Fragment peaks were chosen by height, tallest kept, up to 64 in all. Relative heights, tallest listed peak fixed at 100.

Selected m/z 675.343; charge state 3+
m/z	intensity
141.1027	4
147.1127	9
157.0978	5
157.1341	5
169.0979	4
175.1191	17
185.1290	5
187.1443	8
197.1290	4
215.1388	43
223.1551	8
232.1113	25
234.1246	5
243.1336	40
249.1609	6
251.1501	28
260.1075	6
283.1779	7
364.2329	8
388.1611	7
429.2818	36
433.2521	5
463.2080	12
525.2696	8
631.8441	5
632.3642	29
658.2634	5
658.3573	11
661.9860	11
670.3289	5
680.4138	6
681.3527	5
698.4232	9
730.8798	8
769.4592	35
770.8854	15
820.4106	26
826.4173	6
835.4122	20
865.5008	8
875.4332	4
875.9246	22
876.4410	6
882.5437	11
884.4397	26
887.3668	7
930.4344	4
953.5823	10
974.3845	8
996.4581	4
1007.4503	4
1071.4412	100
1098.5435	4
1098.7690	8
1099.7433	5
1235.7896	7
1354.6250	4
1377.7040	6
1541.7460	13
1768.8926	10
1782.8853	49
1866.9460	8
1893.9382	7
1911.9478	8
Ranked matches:
1) KVANLTAALAPSSC(cam)DYQSK | good, 90%
Mods: carbamidomethylation on C14 | Molecular formula: C86H142N24O30S | Intensity explained: 24% | Protein's organism: Nematostella vectensis | Observed mass: 2023.007 Da
Marked peaks: b_3-H2O(2+) (141.1027), y_1 (147.1127), y_4 (525.2696), b_7-H2O (680.4138), b_7 (698.4232), b_8 (769.4592), b_9 (882.5437), y_7 (887.3668), b_10 (953.5823), y_8 (974.3845), y_9 (1071.4412)

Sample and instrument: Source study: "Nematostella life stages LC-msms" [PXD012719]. Biological source: Nematostella vectensis. Protease for the digest: trypsin. Spectra from Q Exactive. Fragment peaks have been charge-reduced to 1+ wherever their charge could be determined.